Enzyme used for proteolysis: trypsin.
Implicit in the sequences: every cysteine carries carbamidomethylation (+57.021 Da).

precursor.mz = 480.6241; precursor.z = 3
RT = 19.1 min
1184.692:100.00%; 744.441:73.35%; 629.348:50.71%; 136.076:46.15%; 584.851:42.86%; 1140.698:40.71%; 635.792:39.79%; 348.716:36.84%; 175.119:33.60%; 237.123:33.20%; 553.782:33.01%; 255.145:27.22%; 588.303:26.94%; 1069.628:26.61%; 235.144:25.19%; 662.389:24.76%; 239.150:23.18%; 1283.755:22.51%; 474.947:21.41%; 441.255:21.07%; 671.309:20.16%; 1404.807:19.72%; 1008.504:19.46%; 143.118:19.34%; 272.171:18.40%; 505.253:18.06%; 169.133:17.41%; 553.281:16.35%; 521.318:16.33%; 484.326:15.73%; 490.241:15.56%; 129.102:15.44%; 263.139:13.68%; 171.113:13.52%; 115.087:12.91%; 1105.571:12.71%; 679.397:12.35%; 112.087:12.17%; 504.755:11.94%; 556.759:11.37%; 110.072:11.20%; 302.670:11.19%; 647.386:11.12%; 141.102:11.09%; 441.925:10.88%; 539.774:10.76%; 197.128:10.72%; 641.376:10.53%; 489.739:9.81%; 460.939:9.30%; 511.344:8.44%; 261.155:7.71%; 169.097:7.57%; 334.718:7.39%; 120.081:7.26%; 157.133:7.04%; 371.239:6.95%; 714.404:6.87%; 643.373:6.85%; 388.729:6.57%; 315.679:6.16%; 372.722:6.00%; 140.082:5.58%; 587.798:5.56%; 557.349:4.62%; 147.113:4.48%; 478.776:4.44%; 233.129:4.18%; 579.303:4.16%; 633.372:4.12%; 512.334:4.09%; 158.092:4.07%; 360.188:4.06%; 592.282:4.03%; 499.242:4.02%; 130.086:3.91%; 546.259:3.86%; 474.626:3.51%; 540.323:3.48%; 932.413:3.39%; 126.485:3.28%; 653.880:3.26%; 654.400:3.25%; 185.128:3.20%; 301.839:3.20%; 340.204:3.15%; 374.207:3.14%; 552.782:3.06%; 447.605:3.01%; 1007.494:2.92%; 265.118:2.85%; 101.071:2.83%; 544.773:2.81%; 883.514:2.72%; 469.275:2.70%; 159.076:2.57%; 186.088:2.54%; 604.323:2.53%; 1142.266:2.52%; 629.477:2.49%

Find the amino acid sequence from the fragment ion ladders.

Charge 3+ and m/z 480.6241 put the neutral mass of the precursor at 1438.850 Da.

For the y series, read from the C-terminus and start from water plus a proton (19.018):
y1 175.119: +156.101 = R
y2 272.171: +97.052 = P
y3 371.239: +99.068 = V
y4 484.326: +113.087 = L/I
y5 647.386: +163.060 = Y
y6 744.441: +97.055 = P
y ion 1184.692: +440.251 = an unassigned stretch
Gap between the last y ion and the whole peptide (MH+): 255.17 = a gap consistent with R + V

The b ladder begins at 1.007 (a proton) and is read from the N-terminus:
b ion 441.255: +440.248 = an unassigned stretch
b ion 540.323: +99.068 = V
b ion 1069.628: +529.305 = an unassigned stretch
From the end of the b ladder to the whole peptide (MH+, less water): 352.22 = an unassigned stretch

Joining the ladders at b 441.255 and y 1184.692: 185.08 = a gap consistent with A + N, or G + Q
Joining the ladders at b 540.323 and y 744.441: 156.10 = R

Sequence with mass gaps: {255.17}{185.08}VRPYLVPR. I and L are not distinguished.

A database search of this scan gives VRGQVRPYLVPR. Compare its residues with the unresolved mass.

The gap of 255.17 is VR, calculated 255.170.
The gap of 185.08 is GQ, calculated 185.080.
Peptide mass: 1438.852 Da (calculated).

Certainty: very strong
Annotation: imm Q at 101.071 | imm R-17 at 112.087 | b2-17^2 at 120.081 | imm Y at 136.076 | y1-17 at 158.092 | internal VP-28 at 169.133 | y1 at 175.119 | internal GQ at 186.088 | internal VP at 197.128 | b2-17 at 239.150 | y2-17 at 255.145 | y2 at 272.171 | y5-17^2 at 315.679 | b6-17^2 at 340.204 | b6^2 at 348.716 | y3 at 371.239 | y6^2 at 372.722 | internal PYL at 374.207 | b7-17^2 at 388.729 | b4 at 441.255 | precursor-18^3 at 474.626 | precursor-17^3 at 474.947 | b8^2 at 478.776 | y4 at 484.326 | b5 at 540.323 | b10^2 at 584.851 | b11^2 at 633.372 | y5 at 647.386 | y11-17^2 at 662.389 | b6-17 at 679.397 | y6 at 744.441 | y7-17 at 883.514 | b9 at 1069.628 | y10 at 1184.692